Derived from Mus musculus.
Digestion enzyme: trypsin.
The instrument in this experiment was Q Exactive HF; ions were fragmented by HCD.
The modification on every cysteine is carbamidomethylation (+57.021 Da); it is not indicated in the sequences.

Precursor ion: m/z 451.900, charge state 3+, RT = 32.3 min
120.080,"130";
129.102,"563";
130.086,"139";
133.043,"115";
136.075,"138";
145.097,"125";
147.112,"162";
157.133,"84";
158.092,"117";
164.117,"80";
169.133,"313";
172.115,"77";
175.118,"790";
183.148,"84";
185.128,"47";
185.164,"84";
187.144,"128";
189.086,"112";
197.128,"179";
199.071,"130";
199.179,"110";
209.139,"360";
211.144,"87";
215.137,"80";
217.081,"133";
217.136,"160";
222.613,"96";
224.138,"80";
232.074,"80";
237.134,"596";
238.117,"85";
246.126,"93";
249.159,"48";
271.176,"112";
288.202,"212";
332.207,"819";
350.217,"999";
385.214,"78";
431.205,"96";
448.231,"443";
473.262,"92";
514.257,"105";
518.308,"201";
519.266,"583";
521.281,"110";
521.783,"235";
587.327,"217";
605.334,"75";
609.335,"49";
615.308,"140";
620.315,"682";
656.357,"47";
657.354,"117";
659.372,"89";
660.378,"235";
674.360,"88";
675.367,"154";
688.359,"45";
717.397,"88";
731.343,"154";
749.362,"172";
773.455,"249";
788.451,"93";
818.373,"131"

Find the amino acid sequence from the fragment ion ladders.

The precursor sits at m/z 451.900 with charge 3+, so the neutral mass is 1352.678 Da.

y ladder as read from the C-terminus, with water plus a proton (19.018) as the base:
y1 175.118: +156.100 = R
y2 288.202: +113.084 = L/I
y3 448.231: +160.029 = C(+57.02)
y4 519.266: +71.035 = A
y5 620.315: +101.049 = T
y6 749.362: +129.047 = E
What is left from the last y ion to MH+: 604.32 = residues left unassigned

b fragments, read from the N-terminus, starting with one proton (1.007):
b2 237.134: +236.127 = maybe H + V; order not shown
b3 350.217: +113.083 = L/I
b5 518.308: +168.091 = maybe A + P; order not shown
b6 605.334: +87.026 = S

Reading, N- to C-terminus: {236.127}L{168.091}SETACLR (unresolved stretches are given as masses). L = Leu or Ile.

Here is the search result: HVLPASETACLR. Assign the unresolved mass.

236.127: HV, 236.127 by calculation
168.091: PA, 168.090 by calculation
Calculated mass 1352.687 Da; observed 1352.678 Da.

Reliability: confident
Peak annotations: 133.043 = imm. C(cam), 158.092 = y1-17, 175.118 = y1, 183.148 = internal-LP-28, 189.086 = internal-SE-28, 199.071 = internal-SE-18, 209.139 = a2, 211.144 = internal-LP, 217.081 = internal-SE, 224.138 = b4^2, 232.074 = internal-AC, 237.134 = b2, 271.176 = y2-17, 288.202 = y2, 332.207 = b3-18, 350.217 = b3, 431.205 = y3-17, 448.231 = y3, 518.308 = b5, 519.266 = y4, 587.327 = b6-18, 605.334 = b6, 620.315 = y5, 731.343 = y6-18, 749.362 = y6, 818.373 = y7-18